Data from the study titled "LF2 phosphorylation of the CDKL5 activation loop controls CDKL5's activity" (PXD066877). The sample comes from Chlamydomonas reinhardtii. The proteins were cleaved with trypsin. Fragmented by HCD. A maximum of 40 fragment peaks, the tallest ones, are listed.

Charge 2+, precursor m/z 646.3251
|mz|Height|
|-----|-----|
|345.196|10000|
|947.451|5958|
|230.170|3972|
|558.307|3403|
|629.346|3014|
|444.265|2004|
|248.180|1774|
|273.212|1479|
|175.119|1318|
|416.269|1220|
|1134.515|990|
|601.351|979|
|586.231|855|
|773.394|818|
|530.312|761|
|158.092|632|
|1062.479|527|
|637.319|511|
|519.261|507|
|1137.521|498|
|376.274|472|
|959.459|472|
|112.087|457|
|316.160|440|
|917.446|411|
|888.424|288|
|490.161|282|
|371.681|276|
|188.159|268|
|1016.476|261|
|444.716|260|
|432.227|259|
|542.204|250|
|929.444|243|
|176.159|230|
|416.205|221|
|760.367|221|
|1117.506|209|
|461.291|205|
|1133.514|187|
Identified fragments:
112.087,Imm-R-NH3
158.092,y1-NH3
175.119,y1
230.170,whole tag
316.160,y3-NH3
345.196,b1
432.227,b2
519.261,b3
637.319,p-H2O^2
760.367,b6
773.394,y9
888.424,b8
929.444,y11-H2O
947.451,y11
959.459,b9
First choice: (+229.16)-N(+0.98)SSPSGAGASAR
ID confidence: 99%
Formula: C48[13C]4H87N16[15N]O21 | Intensity explained: 55% | Cleavages seen: 7 of 11 | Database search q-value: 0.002 | Species: Chlamydomonas reinhardtii